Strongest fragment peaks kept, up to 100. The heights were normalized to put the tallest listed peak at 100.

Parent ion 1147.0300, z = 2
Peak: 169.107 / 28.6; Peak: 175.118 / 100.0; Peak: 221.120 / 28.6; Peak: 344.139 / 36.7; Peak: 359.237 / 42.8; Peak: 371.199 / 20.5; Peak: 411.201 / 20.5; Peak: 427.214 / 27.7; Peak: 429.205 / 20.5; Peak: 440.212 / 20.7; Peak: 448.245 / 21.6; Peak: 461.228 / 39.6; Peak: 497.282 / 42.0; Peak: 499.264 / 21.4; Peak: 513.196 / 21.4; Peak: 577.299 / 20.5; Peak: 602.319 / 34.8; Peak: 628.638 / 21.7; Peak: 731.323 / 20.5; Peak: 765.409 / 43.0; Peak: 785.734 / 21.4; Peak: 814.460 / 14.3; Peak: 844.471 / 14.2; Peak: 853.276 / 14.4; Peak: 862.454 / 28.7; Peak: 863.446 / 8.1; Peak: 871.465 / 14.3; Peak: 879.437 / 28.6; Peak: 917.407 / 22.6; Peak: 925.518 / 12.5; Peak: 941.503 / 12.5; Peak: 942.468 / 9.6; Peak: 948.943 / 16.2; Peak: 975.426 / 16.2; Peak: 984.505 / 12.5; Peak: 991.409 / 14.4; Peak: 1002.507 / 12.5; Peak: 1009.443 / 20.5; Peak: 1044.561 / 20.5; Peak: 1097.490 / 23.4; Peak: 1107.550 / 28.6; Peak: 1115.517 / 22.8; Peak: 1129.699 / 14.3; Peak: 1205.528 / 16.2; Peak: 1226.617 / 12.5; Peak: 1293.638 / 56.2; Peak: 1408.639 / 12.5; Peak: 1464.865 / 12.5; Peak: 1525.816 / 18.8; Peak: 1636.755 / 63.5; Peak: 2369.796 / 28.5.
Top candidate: SLGNGIDPMDWVENYGADALR [90%]
Mods: none
Elemental formula: C99H149N27O34S
Monoisotopic mass: 2292.0481 Da
Precursor error: -1.2 ppm
Share of listed intensity explained: 34%
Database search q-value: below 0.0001
Neutral mass: 2292.045 Da
Order not fixed by the main ion series: S1-G5, I6-D7, P8-M9, V12-E13, N14-Y15, G16-D18, A19-L20
Peak annotations: 175.118 -> y1; 359.237 -> y3; 602.319 -> y6; 879.437 -> y8; 1107.550 -> y10; 1293.638 -> y11; 1408.639 -> y12; 1636.755 -> y14; 429.205 -> b5; 1009.443 -> y18-H2O(2+); 411.201 -> b5-H2O

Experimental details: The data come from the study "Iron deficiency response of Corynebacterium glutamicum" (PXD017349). Origin (species): Corynebacterium glutamicum ATCC 13032. The proteins underwent trypsin digestion. Measurements were performed with TripleTOF 6600 as the instrument.